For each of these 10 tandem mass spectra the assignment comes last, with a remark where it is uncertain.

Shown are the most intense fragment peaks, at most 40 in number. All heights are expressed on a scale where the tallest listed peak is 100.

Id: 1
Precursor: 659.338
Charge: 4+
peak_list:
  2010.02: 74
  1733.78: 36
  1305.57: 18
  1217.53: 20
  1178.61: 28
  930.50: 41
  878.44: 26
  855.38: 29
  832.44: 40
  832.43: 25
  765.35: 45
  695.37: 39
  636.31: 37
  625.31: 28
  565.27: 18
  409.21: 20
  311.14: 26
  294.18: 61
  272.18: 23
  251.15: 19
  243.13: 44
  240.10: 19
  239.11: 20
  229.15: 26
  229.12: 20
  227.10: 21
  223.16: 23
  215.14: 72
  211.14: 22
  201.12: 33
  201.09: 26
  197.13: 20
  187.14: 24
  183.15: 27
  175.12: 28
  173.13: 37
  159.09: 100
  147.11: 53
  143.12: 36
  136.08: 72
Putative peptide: WSTHIPLDEERDPLLHSFSNLK, 60%; else something else, 40%
Neutral mass: 2633.323 Da
What each peak is:
y1+	147.11
y6+	695.37
y7+	832.43
y17+	2010.02
b5+	625.31
W immonium	159.09

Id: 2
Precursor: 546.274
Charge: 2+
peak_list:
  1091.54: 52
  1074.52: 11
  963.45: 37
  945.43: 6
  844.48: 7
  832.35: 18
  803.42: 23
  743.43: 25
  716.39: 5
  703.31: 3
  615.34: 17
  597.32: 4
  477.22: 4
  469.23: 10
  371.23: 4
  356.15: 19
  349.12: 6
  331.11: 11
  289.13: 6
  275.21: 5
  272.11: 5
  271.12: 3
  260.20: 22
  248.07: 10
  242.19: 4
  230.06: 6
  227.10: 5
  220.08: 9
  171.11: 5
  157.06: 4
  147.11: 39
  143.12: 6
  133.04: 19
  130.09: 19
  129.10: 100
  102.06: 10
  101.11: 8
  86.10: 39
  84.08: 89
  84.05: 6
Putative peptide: KC[Carbamidomethyl]STPEEIK, 99%
Calculated mass: 1090.5329 Da
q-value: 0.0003
Taxon: Mus musculus
Neutral mass: 1090.533 Da
Order not fixed by the main ion series: P5-E6
What each peak is:
y1+	147.11
y2+	260.20
y5+	615.34
y6+	716.39
y7+	803.42
y8+	963.45
b2+	289.13
b4+	477.22
b6+	703.31
b7+	832.35
y1-H2O+	129.10
y1-NH3+	130.09
y2-H2O+	242.19
y3-H2O+	371.23
y5-H2O+	597.32
b2-H2O+	271.12
b2-NH3+	272.11
a1+	101.11
p+	1091.54
internal-C[Carbamidomethyl]ST-H2O	331.11
internal-C[Carbamidomethyl]ST	349.12
internal-PEE	356.15
internal-PEEI	469.23
E-H2O immonium	84.05
K-NH3 immonium	84.08
L/I immonium	86.10
E immonium	102.06
C(cam) immonium	133.04

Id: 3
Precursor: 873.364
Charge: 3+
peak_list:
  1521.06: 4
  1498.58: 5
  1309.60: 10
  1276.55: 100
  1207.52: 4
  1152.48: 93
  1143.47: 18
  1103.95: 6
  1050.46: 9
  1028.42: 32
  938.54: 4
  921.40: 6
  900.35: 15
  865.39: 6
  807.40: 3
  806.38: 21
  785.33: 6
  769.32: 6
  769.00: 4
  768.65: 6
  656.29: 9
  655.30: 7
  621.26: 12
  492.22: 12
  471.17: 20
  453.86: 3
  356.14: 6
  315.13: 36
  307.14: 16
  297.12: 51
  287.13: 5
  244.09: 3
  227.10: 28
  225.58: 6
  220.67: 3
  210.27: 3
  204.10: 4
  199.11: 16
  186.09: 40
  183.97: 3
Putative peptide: EGQPEEDGKEDQPEEDGKEGQC[Carbamidomethyl]K, 90%
Calculated mass: 2617.0722 Da
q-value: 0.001
Taxon: Mus musculus
Neutral mass: 2617.070 Da
Order not fixed by the main ion series: E1-Q3, E5-Q12, P13-E15, G17-K18, G20-Q21, C22-K23
What each peak is:
y2+	307.14
y4+	492.22
y5+	621.26
y7+	806.38
y8+	921.40
y11+	1276.55
y19++	1103.95
y20++	1152.48
y20+++	768.65
b3+	315.13
y20-H2O++	1143.47
b3-H2O+	297.12
a3+	287.13
internal-GQ	186.09
internal-PE-CO	199.11
internal-PE	227.10
internal-DQ	244.09
internal-PEE	356.14
internal-PEED	471.17
internal-PEEDGK	656.29

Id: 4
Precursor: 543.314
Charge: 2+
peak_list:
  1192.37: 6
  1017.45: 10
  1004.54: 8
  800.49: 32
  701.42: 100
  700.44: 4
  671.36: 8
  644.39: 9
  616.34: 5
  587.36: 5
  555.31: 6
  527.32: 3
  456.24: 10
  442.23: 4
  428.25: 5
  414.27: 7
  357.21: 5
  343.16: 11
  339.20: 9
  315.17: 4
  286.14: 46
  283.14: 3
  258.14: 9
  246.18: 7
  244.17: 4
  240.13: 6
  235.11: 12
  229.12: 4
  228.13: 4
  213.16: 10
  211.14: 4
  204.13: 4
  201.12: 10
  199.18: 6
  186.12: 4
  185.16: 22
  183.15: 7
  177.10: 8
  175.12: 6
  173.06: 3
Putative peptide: GDLVGGLDIVK, 99%
Calculated mass: 1084.6128 Da
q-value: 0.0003
Taxon: Mus musculus
Neutral mass: 1084.613 Da
Order not fixed by the main ion series: G1-D2, G6-I9, V10-K11
What each peak is:
y2+	246.18
y6+	644.39
y7+	701.42
y8+	800.49
b2+	173.06
b3+	286.14
b5+	442.23
a3+	258.14
internal-LV-CO	185.16
internal-DL-CO	201.12
internal-LV	213.16
internal-GGL	228.13
internal-DL	229.12
internal-GGLD	343.16

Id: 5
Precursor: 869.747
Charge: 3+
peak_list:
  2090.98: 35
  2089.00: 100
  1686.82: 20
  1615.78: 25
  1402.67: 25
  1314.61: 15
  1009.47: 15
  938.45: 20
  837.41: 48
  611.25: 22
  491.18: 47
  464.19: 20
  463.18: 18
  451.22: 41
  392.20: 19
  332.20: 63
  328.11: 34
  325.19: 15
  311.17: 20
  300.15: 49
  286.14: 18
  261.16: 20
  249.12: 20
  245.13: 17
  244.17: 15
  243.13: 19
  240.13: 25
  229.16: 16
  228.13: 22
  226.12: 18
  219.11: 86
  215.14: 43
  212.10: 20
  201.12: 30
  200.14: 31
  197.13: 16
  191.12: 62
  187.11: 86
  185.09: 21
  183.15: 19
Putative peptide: SDPFFILPSFQSESSTPSTGGFSGK, 60%; else something else, 40%
Neutral mass: 2606.219 Da
What each peak is:
y9+	837.41
y10+	938.45
y2-NH3+	187.11

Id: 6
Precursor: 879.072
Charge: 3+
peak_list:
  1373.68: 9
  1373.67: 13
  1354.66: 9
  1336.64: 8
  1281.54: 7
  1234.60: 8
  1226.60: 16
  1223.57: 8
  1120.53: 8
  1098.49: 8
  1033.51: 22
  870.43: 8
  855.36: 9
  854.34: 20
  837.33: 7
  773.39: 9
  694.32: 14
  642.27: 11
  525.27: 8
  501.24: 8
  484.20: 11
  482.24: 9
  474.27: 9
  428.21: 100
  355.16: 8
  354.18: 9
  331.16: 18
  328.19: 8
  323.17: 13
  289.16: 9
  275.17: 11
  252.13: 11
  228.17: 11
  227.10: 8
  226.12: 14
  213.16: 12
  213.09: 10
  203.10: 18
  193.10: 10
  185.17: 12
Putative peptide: VDLAGSPEQEASGLPDPQQQC[Carbamidomethyl]PPGAS, 60%; else something else, 40%
Neutral mass: 2634.194 Da
What each peak is:
y4+	331.16
y5+	428.21
y12+	1281.54
b3+	328.19
b14+	1354.66
b6-H2O+	525.27
b13-H2O+	1223.57
b14-H2O+	1336.64
internal-PGA	226.12
internal-PPG	252.13
internal-PPGA	323.17
internal-PQQ	354.18
internal-PEQ	355.16
internal-PQQQ	482.24
internal-PEQE	484.20
internal-PQQQC[Carbamidomethyl]	642.27
internal-PDPQQQ	694.32

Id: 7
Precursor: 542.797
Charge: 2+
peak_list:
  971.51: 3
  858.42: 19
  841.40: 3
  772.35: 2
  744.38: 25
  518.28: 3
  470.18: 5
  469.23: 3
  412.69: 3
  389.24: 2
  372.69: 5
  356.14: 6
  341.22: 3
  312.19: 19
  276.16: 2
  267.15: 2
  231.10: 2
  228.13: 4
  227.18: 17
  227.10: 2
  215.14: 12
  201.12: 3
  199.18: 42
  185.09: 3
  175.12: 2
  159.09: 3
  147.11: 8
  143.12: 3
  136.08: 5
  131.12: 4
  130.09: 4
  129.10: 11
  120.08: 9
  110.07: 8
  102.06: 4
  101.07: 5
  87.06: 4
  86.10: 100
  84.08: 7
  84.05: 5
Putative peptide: ILNPEEIEK, 99%
Calculated mass: 1083.5812 Da
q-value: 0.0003
Taxon: Mus musculus
Neutral mass: 1083.579 Da
Order not fixed by the main ion series: P4-E5
What each peak is:
y1+	147.11
y2+	276.16
y3+	389.24
y4+	518.28
y6+	744.38
y6++	372.69
y7+	858.42
y8+	971.51
b2+	227.18
b3+	341.22
y1-H2O+	129.10
y1-NH3+	130.09
y7-NH3+	841.40
a2+	199.18
internal-PE	227.10
internal-LN	228.13
internal-PEE	356.14
internal-PEEI	469.23
E-H2O immonium	84.05
K-NH3 immonium	84.08
L/I immonium	86.10
N immonium	87.06
E immonium	102.06

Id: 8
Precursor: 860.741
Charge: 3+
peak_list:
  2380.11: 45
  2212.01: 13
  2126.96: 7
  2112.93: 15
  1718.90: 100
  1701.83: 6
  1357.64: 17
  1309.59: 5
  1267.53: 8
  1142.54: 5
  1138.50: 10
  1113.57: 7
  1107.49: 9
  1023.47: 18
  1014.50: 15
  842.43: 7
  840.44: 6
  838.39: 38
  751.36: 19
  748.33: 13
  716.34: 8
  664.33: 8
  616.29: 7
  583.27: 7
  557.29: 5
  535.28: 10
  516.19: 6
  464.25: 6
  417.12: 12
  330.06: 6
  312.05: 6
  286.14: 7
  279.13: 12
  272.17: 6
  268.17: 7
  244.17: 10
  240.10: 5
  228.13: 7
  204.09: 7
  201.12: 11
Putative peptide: SLPAVFRPGDSSVEDGQSSEATTSR, 90%
Calculated mass: 2579.2100 Da
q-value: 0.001
Taxon: Mus musculus
Neutral mass: 2579.201 Da
Order not fixed by the main ion series: S1-L2, P3-A4, F6-E14, G16-Q17, T22-R25
What each peak is:
y4+	464.25
y5+	535.28
y6+	664.33
y7+	751.36
y8+	838.39
y10+	1023.47
y11+	1138.50
y20+	2112.93
y21+	2212.01
y23+	2380.11
b2+	201.12
internal-PAV	268.17

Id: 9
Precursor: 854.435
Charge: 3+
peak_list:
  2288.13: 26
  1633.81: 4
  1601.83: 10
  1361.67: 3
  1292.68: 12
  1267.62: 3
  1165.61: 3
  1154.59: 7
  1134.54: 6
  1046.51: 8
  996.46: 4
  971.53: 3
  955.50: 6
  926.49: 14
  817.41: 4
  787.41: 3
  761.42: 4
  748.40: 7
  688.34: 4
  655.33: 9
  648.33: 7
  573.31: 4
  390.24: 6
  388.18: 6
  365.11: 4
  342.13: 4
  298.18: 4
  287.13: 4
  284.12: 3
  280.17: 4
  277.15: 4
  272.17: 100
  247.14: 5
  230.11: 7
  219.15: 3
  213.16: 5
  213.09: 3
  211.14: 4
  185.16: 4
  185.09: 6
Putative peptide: none found
Neutral mass: 2560.283 Da

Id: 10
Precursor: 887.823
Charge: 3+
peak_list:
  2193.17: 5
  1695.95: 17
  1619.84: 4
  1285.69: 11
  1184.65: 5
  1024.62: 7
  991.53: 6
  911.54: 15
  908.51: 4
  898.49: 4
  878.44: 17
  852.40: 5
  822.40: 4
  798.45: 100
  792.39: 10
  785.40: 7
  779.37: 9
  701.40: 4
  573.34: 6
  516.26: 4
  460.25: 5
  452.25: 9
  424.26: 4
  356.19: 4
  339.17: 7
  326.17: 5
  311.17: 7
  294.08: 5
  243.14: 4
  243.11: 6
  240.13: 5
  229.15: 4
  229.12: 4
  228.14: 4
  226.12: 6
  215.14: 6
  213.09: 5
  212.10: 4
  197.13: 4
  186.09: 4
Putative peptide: QGGLLVNFHPSILTC[Carbamidomethyl]LLPQLTSPR, 99%
Calculated mass: 2660.4472 Da
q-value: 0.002
Taxon: Mus musculus
Neutral mass: 2660.447 Da
Order not fixed by the main ion series: Q1-G2, V6-H9, P10-L13, T21-R24
What each peak is:
y4+	460.25
y5+	573.34
y6+	701.40
y7+	798.45
y8+	911.54
y9+	1024.62
y10+	1184.65
y11+	1285.69
y15+	1695.95
y19+	2193.17
b2+	186.09
b3+	243.11
b4+	356.19
y16-NH3++	908.51
b4-NH3+	339.17
b5-NH3+	452.25
b15-H2O+	1619.84
internal-LT-H2O	197.13
internal-LT	215.14
internal-PQ	226.12
internal-GGL	228.14

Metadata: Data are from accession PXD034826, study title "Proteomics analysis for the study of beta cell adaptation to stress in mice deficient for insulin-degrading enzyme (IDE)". The sample was prepared from Mus musculus. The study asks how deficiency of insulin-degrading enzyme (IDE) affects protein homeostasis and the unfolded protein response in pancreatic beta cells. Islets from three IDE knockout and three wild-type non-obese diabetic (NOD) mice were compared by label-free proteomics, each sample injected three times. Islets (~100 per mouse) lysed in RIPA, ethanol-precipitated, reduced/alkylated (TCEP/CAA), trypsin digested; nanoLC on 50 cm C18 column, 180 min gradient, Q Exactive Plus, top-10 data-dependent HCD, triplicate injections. The protease used was trypsin. Processing: isotope clusters collapsed and converted to charge 1; other peaks left as measured.